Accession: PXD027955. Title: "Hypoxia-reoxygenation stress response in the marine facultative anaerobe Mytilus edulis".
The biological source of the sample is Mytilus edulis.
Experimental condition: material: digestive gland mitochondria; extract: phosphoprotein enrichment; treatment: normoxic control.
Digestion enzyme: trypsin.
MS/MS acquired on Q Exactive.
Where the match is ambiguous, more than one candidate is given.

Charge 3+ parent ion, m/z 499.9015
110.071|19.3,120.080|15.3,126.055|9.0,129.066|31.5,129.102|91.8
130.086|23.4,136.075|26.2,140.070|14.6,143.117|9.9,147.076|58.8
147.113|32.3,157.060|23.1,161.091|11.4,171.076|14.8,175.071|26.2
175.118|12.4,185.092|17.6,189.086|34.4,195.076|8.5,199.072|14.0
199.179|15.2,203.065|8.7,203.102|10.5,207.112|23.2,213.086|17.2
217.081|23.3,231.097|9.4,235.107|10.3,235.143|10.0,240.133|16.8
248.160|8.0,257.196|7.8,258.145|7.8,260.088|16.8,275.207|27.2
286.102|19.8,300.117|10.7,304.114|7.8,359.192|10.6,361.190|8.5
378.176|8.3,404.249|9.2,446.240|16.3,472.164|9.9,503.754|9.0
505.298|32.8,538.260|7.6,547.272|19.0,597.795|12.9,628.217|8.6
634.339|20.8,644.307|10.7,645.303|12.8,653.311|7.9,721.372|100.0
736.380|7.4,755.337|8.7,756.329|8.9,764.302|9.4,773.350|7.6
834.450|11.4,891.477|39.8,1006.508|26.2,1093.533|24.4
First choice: SSETSDGLSETEKK
Confidence: 99%
Other possibilities: none found
Mods: none; Precursor error: -1.0 ppm; Cleavages seen: 12 of 13; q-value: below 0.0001; Observed mass: 1496.683 Da; Order taken from the database: none
Fragment ions:
110.071|19.3 <none>,120.080|15.3 <none>,126.055|9.0 <none>,129.066|31.5 <none>,129.102|91.8 <y1-H2O>
130.086|23.4 <y1-NH3>,136.075|26.2 <none>,140.070|14.6 <none>,143.117|9.9 <none>,147.076|58.8 <a2>
147.113|32.3 <y1>,157.060|23.1 <b2-H2O>,161.091|11.4 <int(TS-CO)>,171.076|14.8 <int(TS-H2O)>,175.071|26.2 <b2>
175.118|12.4 <none>,185.092|17.6 <none>,189.086|34.4 <int(TS)>,195.076|8.5 <none>,199.072|14.0 <int(SE-H2O)>
199.179|15.2 <none>,203.065|8.7 <int(SD)>,203.102|10.5 <int(ET-CO)>,207.112|23.2 <none>,213.086|17.2 <int(ET-H2O)>
217.081|23.3 <int(SE)>,231.097|9.4 <int(ET)>,235.107|10.3 <none>,235.143|10.0 <none>,240.133|16.8 <int(EK-H2O)>
248.160|8.0 <none>,257.196|7.8 <y2-H2O>,258.145|7.8 <int(EK)>,260.088|16.8 <int(SDG)>,275.207|27.2 <y2>
286.102|19.8 <b3-H2O>,300.117|10.7 <none>,304.114|7.8 <b3>,359.192|10.6 <int(TEK)>,361.190|8.5 <y6++>
378.176|8.3 <none>,404.249|9.2 <y3>,446.240|16.3 <y8++>,472.164|9.9 <none>,503.754|9.0 <y9++>
505.298|32.8 <y4>,538.260|7.6 <none>,547.272|19.0 <y10++>,597.795|12.9 <y11++>,628.217|8.6 <none>
634.339|20.8 <y5>,644.307|10.7 <none>,645.303|12.8 <none>,653.311|7.9 <y12-H2O++>,721.372|100.0 <y6>
736.380|7.4 <none>,755.337|8.7 <none>,756.329|8.9 <none>,764.302|9.4 <none>,773.350|7.6 <none>
834.450|11.4 <y7>,891.477|39.8 <y8>,1006.508|26.2 <y9>,1093.533|24.4 <y10>